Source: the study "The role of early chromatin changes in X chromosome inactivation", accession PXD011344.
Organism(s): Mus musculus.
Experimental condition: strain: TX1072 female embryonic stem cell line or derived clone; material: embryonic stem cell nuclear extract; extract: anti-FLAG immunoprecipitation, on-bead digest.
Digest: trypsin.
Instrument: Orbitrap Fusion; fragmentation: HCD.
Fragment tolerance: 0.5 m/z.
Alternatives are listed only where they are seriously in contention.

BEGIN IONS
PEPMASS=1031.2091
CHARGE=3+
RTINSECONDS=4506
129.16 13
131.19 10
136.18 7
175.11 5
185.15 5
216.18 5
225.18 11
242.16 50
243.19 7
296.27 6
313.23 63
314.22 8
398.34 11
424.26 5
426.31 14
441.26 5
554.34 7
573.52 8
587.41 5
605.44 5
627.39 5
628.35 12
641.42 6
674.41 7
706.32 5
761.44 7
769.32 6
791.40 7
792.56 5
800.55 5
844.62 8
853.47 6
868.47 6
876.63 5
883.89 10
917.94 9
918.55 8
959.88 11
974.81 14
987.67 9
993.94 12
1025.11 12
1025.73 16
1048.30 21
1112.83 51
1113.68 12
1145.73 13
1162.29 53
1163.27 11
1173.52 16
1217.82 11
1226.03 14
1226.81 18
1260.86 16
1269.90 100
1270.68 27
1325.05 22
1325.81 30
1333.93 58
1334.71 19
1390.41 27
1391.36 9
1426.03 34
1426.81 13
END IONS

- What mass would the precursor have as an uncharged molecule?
  The value is 3090.605 Da, the product of (m/z − 1.00728) and 3.

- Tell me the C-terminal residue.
  Lysine (K)

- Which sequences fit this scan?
  * LQALQSQVEFLEQSMVDKSLVSRQEAK, 99%

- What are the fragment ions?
  129.16 [y(1)-18] | 225.18 [b(2)-17] | 242.16 [b(2)] | 296.27 [b(3)-17] | 313.23 [b(3)] | 398.34 [a(4)] | 426.31 [b(4)] | 554.34 [b(5)] | 573.52 [y(10)(2+)] | 641.42 [b(6)] | 800.55 [y(7)-17] | 844.62 [y(15)-18(2+)] | 853.47 [y(15)(2+)] | 868.47 [b(8)] | 917.94 [y(16)(2+)] | 974.81 [y(17)(2+)] | 993.94 [y(26)(3+)] | 1048.30 [y(18)(2+)] | 1112.83 [y(19)(2+)] | 1145.73 [y(10)] | 1162.29 [y(20)(2+)] | 1226.03 [y(21)(2+)] | 1260.86 [y(11) or y(22)-18(2+)] | 1269.90 [y(22)(2+)] | 1333.93 [y(23)(2+)] | 1390.41 [y(24)(2+)] | 1426.03 [y(25)(2+)]

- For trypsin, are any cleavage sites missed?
  2, C-terminal to K18 and R23.

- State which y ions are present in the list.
  y10, y15, y16, y17, y18, y19, y20, y21, y22, y23, y24, y25 and y26.

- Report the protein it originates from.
  Unconventional myosin-XVIIIa (Myo18a, Q9JMH9), residues 1793 to 1819.